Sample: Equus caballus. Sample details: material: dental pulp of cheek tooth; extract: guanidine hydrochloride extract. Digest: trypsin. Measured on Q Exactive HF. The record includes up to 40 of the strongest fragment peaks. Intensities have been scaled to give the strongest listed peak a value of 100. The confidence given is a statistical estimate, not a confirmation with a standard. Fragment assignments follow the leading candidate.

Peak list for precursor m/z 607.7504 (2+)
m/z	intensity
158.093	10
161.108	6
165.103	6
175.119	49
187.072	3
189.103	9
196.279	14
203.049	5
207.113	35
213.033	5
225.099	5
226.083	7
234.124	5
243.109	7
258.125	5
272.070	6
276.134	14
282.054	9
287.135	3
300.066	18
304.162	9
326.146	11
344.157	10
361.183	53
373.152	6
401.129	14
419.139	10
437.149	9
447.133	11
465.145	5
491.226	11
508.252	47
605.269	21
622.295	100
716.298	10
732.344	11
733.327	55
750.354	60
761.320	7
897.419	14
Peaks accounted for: y5 622.295 | y6 750.354 | y6-NH3 733.327 | y3 361.183 | y1 175.119 | y4 508.252 | y5-NH3 605.269 | b3-H2O 300.066 | int FQ 276.134 | y7 897.419 | y4-NH3 491.226 | b4-H2O 447.133 | y6-H2O 732.344 | y1-NH3 158.093 | y3-NH3 344.157 | y2 304.162 | a4 437.149 | int QN 243.109 | a2 203.049 | b2-H2O 213.033 | b4 465.145 | y2-NH3 287.135 | int GE 187.072
Plausible peptides:
- C(pyrocam)SSFQNFGER (0.75)
Precursor neutral mass: 1213.486 Da